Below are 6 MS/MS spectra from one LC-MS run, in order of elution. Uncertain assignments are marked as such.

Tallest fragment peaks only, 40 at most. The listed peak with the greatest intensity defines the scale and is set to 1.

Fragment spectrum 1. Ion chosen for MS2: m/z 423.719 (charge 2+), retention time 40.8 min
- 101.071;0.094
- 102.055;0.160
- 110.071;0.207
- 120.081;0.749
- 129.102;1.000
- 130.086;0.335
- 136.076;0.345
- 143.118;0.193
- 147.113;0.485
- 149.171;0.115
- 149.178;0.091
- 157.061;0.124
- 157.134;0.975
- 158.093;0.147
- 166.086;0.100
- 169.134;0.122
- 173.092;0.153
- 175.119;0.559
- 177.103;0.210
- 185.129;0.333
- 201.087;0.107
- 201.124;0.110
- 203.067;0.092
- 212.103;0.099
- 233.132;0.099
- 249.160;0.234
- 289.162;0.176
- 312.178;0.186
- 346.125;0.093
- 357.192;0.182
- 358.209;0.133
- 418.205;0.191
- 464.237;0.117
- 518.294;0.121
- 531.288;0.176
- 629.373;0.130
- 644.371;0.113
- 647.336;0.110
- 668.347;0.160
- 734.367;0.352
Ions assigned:
* 175.119 = y1 +R
* 289.162 = y2 +N
* 418.205 = y3 +E
* 531.288 = y4 +I
* 644.371 = y5 +L
* 203.067 = b2 +SD
* 158.093 = y1-NH3
* 102.055 = E immonium
Candidate peptides:
* SDLIENR, fairly confident
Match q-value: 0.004 | Measured neutral mass: 845.423 Da | Order not fixed by the main ion series: S1-D2

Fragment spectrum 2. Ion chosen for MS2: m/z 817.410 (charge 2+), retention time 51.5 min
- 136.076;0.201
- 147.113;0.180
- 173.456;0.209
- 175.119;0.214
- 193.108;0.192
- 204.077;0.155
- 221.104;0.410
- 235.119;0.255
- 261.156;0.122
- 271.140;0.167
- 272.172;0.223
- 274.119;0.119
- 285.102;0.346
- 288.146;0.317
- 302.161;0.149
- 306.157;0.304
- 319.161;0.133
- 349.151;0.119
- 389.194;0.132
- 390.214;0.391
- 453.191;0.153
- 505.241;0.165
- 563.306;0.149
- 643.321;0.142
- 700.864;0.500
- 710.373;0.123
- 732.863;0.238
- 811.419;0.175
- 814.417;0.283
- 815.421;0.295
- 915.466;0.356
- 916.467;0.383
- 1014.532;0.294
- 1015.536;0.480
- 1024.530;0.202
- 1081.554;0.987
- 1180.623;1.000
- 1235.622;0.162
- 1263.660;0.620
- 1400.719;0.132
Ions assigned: none
Candidate peptides: no confident match
Measured neutral mass: 1632.805 Da
A peptide near this m/z would explain some peaks: APHM[Oxidation]VGGGVTFGPHPR (2+, m/z 816.91): y1 175.119, y2 272.172, b3 306.157, b4 453.191, y5 563.306, y6 710.373, y7 811.419, y10 1024.530, y11 1081.554, y12 1180.623

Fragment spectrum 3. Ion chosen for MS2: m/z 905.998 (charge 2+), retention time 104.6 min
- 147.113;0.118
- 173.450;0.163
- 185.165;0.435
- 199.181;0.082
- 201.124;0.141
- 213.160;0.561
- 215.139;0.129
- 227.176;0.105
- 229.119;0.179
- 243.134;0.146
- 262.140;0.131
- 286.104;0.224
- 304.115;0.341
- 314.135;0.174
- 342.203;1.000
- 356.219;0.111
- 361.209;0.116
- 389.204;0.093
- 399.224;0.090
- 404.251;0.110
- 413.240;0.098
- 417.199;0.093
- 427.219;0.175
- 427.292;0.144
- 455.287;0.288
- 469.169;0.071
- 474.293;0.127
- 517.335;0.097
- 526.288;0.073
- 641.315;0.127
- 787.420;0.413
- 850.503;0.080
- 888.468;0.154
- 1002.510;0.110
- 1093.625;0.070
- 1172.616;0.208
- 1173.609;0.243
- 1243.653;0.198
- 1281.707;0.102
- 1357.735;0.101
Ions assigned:
* 147.113 = y1 +K
* 404.251 = y4 +TGV
* 517.335 = y5 +I
* 850.503 = y8 +GYI
* 1093.625 = y11 +GSV
* 1281.707 = y13 +ST
* 304.115 = b3 +STD
* 417.199 = b4 +I
* 286.104 = b3-H2O
* 389.204 = a4
Candidate peptides:
* STDILSTGSVGYIITGVK, tentative
* STDILTSGSVGYIITGVK, tentative
Measured neutral mass: 1809.981 Da

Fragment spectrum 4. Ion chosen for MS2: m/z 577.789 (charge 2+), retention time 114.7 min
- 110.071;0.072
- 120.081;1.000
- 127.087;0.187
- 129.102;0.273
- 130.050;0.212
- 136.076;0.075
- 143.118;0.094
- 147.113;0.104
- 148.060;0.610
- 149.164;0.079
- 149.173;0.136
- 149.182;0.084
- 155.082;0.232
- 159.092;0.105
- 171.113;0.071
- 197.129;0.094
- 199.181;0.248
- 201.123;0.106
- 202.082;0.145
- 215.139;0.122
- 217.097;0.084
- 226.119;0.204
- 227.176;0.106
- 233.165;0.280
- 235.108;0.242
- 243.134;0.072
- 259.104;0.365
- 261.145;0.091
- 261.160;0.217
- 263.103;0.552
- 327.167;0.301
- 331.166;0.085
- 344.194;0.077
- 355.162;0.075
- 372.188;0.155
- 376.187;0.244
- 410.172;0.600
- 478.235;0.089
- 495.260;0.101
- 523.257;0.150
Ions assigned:
* 148.060 = y1 +E
* 261.145 = y2 +L
* 263.103 = b2 +FD
* 410.172 = b3 +F
* 523.257 = b4 +L
* 130.050 = y1-H2O
* 243.134 = y2-H2O
* 235.108 = a2
* 495.260 = a4
* 143.118 = internal GL-CO
* 171.113 = internal GL
* 199.181 = internal LI-CO
* 201.123 = internal IS
* 202.082 = internal SN
* 227.176 = internal LI
* 233.165 = internal FL-CO
* 259.104 = internal SNG
* 261.160 = internal FL
* 372.188 = internal ISNG
* 376.187 = internal DFL
* 120.081 = F immonium
Candidate peptides:
* FDFLISNGLE, leaning
Measured neutral mass: 1153.563 Da

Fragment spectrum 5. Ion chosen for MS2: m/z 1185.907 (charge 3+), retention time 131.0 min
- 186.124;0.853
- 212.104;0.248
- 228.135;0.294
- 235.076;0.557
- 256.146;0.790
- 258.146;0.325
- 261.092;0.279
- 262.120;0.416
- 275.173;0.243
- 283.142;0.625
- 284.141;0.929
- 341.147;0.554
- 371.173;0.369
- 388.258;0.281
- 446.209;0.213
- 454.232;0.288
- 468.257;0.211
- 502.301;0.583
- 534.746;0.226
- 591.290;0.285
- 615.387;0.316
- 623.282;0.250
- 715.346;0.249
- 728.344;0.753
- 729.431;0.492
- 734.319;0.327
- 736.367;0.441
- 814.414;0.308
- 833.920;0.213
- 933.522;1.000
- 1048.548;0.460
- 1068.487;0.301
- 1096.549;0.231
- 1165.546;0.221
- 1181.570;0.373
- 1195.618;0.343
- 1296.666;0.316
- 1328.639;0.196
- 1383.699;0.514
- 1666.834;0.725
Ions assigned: none
Candidate peptides: none found
Measured neutral mass: 3554.699 Da

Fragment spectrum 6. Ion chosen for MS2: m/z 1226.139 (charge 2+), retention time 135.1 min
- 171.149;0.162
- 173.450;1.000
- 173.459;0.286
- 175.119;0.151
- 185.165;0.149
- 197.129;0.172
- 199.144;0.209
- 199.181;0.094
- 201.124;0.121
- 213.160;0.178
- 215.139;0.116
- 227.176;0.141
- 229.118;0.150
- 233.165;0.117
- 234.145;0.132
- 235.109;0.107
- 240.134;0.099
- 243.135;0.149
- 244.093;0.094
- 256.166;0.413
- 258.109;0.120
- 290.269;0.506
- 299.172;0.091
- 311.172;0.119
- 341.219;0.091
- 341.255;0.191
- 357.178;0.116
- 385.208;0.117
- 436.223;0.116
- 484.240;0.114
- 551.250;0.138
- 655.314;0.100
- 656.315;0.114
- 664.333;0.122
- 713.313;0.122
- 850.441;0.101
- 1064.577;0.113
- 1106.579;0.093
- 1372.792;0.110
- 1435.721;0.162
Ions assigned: none
Candidate peptides: unidentified
Measured neutral mass: 2450.263 Da

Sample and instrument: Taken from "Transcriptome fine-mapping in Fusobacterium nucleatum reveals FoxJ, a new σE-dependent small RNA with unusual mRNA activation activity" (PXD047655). Sample: Fusobacterium nucleatum subsp. nucleatum ATCC 23726. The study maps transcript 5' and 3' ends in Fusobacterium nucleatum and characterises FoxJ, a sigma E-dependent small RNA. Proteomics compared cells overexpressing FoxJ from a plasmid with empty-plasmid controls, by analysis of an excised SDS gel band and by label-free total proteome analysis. Sample conditions: strain: ATCC 23726; material: cells; genome: NZ_CP028109.1. The digesting enzyme was trypsin. Mass spectrometer Orbitrap Fusion, fragmentation HCD.